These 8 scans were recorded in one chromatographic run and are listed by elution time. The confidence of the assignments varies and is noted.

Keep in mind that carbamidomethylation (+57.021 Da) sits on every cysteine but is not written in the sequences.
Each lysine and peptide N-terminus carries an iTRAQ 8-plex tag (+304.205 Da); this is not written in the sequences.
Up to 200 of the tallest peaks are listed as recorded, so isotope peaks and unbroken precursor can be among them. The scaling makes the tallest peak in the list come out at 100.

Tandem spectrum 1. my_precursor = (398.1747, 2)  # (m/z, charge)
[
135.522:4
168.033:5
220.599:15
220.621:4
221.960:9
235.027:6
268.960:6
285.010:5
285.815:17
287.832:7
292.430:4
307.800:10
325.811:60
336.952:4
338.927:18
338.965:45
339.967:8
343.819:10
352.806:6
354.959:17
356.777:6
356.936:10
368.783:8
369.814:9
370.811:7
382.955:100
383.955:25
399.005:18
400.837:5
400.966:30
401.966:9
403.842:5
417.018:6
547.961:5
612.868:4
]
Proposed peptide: unassigned
Observed mass: 794.335 Da

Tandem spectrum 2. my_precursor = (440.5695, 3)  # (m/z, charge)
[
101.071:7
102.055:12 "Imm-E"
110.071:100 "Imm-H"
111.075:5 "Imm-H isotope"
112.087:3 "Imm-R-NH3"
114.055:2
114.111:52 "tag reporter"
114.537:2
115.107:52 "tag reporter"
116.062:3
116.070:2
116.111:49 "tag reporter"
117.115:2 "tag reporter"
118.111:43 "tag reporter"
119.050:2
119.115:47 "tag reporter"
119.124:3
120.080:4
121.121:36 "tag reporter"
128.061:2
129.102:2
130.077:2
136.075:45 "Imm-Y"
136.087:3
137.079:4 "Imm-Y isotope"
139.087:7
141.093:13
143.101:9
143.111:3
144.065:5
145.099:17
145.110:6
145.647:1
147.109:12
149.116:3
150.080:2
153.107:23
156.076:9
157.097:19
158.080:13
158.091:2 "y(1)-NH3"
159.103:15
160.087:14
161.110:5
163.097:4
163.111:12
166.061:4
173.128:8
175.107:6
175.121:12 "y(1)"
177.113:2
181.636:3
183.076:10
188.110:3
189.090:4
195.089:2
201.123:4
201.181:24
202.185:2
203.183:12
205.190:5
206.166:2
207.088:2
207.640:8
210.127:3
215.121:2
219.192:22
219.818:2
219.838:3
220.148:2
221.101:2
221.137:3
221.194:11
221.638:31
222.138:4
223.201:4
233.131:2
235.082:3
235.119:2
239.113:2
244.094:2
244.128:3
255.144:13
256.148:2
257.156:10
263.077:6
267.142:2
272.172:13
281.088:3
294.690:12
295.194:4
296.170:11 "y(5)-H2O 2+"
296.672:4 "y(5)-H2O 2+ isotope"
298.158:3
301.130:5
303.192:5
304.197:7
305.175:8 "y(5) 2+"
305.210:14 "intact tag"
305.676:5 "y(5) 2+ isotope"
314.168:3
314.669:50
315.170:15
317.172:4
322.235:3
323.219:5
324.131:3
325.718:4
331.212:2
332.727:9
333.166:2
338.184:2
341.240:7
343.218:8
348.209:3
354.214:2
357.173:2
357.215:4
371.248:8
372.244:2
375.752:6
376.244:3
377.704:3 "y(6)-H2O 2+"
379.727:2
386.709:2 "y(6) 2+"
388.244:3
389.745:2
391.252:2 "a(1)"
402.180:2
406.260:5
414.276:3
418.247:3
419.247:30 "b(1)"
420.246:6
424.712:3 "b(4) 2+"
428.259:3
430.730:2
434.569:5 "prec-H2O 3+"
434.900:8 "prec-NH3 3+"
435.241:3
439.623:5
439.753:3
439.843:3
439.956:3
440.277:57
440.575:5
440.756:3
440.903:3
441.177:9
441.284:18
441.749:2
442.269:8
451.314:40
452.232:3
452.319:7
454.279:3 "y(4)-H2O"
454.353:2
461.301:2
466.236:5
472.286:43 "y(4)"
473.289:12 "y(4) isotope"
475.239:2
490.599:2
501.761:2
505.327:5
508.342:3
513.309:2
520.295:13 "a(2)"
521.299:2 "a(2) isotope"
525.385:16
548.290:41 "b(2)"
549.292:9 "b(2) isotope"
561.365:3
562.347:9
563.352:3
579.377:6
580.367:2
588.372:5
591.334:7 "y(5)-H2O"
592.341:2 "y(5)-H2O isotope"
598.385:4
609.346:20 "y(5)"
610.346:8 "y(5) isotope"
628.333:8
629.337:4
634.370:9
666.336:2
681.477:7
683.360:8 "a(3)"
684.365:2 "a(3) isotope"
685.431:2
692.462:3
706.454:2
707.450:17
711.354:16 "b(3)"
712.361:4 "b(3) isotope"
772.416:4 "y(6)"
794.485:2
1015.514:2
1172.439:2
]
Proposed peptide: NEYHIPSR [very low]; or NEYHISPR [very low]
The peaks leave doubt about the order of one residue pair.
Observed mass: 1318.687 Da

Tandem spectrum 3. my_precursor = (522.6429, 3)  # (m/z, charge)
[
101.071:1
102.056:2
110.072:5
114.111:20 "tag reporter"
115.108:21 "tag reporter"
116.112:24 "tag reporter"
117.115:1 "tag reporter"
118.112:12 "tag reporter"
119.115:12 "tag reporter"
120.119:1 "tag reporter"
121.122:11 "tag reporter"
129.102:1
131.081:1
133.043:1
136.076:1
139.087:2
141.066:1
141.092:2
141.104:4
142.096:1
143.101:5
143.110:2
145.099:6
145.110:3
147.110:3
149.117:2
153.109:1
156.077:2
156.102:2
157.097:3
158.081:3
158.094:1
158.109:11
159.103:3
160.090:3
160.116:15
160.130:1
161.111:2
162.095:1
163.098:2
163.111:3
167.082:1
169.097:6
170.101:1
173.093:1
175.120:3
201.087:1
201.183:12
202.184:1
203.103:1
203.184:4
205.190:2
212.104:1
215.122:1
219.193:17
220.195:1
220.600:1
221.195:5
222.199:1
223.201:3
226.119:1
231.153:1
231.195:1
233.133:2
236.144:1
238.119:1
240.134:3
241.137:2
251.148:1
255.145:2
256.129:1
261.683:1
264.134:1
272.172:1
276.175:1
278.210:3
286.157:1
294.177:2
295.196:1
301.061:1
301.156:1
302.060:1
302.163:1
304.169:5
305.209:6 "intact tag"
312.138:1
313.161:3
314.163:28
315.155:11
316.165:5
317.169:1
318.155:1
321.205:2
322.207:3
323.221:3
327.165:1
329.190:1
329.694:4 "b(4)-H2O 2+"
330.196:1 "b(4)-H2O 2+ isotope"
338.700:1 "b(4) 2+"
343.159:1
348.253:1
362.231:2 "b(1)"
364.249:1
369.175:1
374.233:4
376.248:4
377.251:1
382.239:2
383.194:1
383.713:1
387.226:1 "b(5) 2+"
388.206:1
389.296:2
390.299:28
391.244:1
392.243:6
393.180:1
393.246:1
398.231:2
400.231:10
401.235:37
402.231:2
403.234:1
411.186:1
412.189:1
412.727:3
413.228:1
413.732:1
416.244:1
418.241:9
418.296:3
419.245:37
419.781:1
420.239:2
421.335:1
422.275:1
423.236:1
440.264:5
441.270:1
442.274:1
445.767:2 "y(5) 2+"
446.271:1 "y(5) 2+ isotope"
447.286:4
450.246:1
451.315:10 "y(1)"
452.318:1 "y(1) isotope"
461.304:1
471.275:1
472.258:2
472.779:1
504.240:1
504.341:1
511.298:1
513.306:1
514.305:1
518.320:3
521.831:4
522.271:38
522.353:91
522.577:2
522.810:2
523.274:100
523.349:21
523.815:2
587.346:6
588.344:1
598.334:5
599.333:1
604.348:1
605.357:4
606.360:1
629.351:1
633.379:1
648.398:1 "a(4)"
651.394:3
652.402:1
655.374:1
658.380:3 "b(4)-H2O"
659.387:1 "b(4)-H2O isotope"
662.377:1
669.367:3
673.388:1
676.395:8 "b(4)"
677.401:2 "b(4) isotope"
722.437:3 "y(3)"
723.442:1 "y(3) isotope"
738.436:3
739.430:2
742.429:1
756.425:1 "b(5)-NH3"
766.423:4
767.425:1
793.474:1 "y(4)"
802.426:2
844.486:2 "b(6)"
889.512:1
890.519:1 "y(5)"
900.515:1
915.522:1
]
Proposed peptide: GRASPADRK [very low]
Observed mass: 1564.907 Da

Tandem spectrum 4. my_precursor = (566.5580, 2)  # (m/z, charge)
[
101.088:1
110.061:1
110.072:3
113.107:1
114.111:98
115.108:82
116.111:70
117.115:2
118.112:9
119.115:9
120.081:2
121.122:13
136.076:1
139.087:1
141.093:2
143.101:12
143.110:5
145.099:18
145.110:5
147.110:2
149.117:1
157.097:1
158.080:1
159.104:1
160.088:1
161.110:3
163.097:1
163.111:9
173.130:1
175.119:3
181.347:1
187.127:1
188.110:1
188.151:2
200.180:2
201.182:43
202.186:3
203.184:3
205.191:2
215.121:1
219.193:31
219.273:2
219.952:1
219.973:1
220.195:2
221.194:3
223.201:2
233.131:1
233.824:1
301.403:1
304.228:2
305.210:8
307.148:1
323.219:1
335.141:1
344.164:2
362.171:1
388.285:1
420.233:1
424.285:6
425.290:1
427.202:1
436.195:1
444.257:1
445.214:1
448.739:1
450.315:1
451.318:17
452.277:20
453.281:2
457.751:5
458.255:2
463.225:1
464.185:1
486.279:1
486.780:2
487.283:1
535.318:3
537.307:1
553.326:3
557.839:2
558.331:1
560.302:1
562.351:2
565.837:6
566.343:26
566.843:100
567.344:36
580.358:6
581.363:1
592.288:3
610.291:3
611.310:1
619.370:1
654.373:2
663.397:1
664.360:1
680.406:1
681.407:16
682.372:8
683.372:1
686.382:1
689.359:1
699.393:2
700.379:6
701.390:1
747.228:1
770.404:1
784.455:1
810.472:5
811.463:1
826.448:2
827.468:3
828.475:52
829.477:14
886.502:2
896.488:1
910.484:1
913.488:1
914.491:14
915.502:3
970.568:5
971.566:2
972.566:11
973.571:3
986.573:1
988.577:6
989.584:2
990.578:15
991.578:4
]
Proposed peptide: no confident match
Observed mass: 1131.101 Da

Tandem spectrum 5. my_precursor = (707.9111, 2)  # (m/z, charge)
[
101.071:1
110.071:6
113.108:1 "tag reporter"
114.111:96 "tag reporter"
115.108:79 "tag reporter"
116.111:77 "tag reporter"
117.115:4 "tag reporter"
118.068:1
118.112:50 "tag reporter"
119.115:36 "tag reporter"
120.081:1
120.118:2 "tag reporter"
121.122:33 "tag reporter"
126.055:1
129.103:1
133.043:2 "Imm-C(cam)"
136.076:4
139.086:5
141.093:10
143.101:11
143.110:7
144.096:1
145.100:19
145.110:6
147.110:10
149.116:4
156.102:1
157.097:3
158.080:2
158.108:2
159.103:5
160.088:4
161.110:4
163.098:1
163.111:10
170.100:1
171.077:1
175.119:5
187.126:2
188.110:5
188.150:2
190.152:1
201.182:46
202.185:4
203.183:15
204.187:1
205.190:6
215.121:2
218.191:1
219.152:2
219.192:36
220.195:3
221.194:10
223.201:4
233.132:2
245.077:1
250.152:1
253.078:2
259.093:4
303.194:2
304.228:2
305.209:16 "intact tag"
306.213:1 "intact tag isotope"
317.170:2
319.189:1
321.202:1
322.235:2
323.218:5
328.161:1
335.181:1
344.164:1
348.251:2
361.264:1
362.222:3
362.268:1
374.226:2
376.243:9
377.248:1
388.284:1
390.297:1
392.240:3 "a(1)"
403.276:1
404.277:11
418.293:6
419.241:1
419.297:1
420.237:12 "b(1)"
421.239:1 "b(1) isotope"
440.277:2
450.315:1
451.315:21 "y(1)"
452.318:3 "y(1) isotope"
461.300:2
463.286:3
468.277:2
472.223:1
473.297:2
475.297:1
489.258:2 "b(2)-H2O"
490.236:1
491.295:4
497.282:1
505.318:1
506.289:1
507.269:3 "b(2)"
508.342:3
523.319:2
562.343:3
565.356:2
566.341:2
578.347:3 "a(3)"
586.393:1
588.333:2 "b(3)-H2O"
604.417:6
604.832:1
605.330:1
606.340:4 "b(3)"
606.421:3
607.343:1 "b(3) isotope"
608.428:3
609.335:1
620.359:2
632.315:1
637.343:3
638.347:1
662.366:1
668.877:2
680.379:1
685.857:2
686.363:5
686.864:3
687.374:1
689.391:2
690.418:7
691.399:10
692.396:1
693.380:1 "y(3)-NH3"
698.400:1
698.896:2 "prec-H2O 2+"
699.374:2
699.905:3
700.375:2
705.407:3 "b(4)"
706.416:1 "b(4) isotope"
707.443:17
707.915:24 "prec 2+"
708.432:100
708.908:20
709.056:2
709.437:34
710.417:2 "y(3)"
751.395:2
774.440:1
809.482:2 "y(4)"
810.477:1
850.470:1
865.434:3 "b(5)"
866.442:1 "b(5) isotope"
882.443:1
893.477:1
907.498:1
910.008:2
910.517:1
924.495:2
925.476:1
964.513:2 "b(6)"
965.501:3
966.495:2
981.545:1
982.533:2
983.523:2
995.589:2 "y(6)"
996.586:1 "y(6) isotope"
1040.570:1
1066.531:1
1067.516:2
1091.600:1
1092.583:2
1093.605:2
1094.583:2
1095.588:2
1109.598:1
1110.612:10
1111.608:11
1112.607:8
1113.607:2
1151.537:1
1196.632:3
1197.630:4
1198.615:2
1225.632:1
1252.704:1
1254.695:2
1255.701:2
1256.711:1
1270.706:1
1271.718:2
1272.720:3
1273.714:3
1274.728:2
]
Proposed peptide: DSVVCVK [moderate]
Observed mass: 1413.808 Da

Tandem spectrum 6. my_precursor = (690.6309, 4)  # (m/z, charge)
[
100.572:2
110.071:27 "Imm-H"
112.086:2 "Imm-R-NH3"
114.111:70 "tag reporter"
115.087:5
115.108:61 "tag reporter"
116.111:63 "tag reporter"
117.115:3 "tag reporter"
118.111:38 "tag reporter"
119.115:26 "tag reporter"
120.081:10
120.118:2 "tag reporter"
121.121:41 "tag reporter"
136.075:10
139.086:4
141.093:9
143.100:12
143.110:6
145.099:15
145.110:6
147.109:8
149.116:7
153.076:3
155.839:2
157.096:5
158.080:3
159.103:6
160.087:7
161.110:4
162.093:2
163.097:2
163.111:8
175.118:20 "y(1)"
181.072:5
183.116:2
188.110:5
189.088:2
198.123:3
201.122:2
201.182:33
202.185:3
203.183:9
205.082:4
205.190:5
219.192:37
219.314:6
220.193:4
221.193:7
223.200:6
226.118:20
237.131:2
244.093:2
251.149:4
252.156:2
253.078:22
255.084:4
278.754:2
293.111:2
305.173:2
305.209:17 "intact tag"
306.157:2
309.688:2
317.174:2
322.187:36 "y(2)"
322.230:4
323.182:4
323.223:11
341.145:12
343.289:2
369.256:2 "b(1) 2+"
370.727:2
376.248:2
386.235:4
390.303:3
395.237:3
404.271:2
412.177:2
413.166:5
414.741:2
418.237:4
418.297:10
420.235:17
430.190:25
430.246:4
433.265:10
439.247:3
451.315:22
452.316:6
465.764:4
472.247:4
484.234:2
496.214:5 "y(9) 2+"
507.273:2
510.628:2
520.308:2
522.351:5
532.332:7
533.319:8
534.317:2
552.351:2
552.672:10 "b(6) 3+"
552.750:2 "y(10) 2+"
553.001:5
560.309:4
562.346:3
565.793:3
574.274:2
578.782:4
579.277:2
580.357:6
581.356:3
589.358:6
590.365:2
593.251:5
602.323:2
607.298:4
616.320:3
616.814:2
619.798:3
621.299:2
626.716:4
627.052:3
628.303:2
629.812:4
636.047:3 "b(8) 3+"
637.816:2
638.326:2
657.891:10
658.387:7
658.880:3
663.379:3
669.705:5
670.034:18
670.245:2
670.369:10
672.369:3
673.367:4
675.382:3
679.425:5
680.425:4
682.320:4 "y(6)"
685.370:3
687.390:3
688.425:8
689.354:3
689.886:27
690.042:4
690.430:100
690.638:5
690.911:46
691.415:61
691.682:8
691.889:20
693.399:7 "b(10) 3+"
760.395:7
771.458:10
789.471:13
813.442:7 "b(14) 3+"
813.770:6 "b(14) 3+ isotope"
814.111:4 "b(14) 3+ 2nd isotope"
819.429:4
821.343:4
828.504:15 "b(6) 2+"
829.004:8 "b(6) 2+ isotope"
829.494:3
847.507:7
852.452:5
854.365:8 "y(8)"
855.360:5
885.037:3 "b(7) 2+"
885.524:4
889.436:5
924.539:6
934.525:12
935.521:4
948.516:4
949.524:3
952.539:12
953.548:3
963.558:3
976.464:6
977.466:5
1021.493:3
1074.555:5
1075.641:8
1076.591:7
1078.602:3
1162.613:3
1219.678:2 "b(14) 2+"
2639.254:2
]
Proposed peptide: KKLEEDLHGDTSGDFR [very low]
Observed mass: 2758.494 Da

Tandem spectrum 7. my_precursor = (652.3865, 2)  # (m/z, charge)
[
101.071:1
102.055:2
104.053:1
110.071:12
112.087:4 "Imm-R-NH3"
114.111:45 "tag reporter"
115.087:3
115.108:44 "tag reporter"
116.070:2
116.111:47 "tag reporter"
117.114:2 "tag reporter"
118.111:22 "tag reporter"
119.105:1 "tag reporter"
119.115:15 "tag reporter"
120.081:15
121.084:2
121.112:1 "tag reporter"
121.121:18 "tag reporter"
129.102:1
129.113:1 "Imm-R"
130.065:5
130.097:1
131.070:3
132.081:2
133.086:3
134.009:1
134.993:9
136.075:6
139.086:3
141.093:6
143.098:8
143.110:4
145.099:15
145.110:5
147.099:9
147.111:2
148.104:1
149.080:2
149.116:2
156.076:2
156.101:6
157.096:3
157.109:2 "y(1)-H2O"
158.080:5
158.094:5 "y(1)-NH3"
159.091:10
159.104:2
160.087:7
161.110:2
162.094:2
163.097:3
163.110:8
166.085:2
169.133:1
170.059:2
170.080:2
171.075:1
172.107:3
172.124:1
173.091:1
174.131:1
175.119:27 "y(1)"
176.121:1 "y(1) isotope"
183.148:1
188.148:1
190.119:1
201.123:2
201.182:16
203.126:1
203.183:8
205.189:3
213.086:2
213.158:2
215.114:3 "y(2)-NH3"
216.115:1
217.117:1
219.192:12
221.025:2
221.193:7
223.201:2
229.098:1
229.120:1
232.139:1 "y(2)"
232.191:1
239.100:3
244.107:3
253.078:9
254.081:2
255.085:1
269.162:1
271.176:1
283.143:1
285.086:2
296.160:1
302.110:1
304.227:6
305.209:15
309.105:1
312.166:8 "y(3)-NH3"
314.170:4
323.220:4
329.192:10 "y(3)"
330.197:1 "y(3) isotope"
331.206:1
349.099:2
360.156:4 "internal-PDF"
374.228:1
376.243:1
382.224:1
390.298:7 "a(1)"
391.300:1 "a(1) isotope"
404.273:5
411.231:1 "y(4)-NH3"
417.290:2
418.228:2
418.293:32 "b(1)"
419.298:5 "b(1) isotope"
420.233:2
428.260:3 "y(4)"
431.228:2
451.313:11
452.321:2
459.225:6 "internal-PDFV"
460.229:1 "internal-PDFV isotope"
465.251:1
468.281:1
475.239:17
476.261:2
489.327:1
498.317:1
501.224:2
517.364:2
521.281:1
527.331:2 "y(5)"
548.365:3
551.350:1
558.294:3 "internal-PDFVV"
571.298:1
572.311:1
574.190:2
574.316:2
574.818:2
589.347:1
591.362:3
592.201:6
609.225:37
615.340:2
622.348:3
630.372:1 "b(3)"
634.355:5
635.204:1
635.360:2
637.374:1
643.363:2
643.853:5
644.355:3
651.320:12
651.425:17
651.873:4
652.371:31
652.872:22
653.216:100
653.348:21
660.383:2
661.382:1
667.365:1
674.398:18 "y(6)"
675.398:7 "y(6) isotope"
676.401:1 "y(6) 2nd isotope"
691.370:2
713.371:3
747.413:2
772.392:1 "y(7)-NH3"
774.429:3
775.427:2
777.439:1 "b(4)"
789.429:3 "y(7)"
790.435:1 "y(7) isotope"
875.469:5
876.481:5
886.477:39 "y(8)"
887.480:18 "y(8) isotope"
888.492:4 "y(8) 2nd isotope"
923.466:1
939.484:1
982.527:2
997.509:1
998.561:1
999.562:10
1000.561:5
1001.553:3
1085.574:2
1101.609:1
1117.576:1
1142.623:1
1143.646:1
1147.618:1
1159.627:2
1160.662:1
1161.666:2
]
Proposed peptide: IPDFVVPGR [high]
Mods: only the fixed ones
Molecular formula: C54[13C]7H98N15[15N]O15
Observed mass: 1302.758 Da

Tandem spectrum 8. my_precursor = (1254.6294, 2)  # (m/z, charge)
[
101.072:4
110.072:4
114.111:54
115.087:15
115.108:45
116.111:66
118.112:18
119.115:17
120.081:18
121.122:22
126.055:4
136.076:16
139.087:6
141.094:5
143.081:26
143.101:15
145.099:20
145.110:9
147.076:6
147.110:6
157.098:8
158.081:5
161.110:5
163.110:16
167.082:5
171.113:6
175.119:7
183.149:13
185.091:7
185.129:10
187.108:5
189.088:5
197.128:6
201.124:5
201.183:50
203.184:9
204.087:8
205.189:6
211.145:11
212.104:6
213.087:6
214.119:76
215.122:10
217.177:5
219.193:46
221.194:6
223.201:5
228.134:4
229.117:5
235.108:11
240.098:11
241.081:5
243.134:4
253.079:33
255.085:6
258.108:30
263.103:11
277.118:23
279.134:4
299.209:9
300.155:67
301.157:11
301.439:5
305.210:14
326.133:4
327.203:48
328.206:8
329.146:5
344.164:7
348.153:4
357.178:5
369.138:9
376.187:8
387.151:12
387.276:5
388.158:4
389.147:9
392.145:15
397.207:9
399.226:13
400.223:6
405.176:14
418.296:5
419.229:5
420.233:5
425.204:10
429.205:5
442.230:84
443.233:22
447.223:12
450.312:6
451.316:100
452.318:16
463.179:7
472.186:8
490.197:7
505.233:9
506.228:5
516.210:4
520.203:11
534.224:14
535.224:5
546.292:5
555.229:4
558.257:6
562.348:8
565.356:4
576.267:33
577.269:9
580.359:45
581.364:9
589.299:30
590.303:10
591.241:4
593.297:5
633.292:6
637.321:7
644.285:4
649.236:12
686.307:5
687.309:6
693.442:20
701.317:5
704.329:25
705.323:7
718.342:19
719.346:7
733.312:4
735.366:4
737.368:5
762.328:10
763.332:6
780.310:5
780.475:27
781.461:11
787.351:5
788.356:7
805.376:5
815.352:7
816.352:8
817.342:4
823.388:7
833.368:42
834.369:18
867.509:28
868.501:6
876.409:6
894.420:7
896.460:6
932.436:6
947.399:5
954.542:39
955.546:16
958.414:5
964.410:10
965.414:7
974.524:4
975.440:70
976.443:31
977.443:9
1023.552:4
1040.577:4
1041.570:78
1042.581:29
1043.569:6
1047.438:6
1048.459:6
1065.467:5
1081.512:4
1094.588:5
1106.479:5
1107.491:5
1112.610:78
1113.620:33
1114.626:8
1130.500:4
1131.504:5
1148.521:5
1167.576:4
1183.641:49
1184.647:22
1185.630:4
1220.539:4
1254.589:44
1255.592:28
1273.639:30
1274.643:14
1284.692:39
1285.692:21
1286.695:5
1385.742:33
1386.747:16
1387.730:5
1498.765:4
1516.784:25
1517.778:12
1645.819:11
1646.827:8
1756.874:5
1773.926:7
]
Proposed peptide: no peptide assigned
Observed mass: 2507.244 Da

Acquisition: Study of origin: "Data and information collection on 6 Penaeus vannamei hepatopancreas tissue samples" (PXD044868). Taxonomy: Penaeus vannamei. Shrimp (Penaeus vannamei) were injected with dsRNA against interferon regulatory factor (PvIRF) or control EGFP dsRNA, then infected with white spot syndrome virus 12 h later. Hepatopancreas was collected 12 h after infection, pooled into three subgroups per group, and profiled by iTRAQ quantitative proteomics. Sample details: material: hepatopancreas; treatment: white spot syndrome virus infection; time: 12 h post infection. The digest was prepared with trypsin. What were the spectra measured on? Q Exactive HF.